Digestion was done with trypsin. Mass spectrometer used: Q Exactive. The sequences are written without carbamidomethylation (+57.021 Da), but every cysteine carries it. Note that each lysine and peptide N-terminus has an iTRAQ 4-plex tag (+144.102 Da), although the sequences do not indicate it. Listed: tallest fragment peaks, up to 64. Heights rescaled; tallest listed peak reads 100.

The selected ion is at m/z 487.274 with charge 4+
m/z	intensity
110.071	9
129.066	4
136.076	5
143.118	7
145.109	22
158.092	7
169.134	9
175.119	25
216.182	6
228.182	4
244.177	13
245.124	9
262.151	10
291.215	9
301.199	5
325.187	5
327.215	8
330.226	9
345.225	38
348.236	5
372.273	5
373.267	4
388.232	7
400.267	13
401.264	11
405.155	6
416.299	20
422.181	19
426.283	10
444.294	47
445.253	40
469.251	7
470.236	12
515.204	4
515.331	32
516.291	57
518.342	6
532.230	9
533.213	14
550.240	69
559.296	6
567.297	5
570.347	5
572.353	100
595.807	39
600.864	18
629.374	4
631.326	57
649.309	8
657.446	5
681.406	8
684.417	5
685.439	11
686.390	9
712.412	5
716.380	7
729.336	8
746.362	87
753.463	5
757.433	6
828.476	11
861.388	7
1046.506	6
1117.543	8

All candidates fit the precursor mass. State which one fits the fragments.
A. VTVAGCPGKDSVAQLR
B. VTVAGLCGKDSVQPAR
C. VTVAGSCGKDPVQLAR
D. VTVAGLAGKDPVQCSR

Select D (VTVAGLAGKDPVQCSR).

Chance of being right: 99%
Peak assignments: [(129.07, "AG internal"), (145.11, "intact tag"), (158.09, "y1-NH3+"), (175.12, "y1+"), (216.18, "a1+"), (244.18, "b1+"), (245.12, "y2-NH3+"), (262.15, "y2+"), (325.19, "PVQ internal"), (327.22, "b2-H2O+"), (330.23, "GK internal"), (345.23, "b2+"), (388.23, "KD internal"), (401.26, "AGK internal"), (405.16, "y3-NH3+"), (416.30, "a3+"), (422.18, "y3+"), (426.28, "b3-H2O+"), (444.29, "b3+"), (445.25, "GKD internal"), (515.33, "b4+"), (516.29, "AGKD internal"), (532.23, "y4-H2O+"), (533.21, "y4-NH3+"), (550.24, "y4+"), (567.30, "y8++"), (572.35, "b5+"), (595.81, "y9++"), (600.86, "b10++"), (631.33, "y10++"), (649.31, "y5+"), (657.45, "a6+"), (685.44, "b6+"), (716.38, "y12++"), (729.34, "y6-NH3+"), (746.36, "y6+"), (861.39, "y7+")]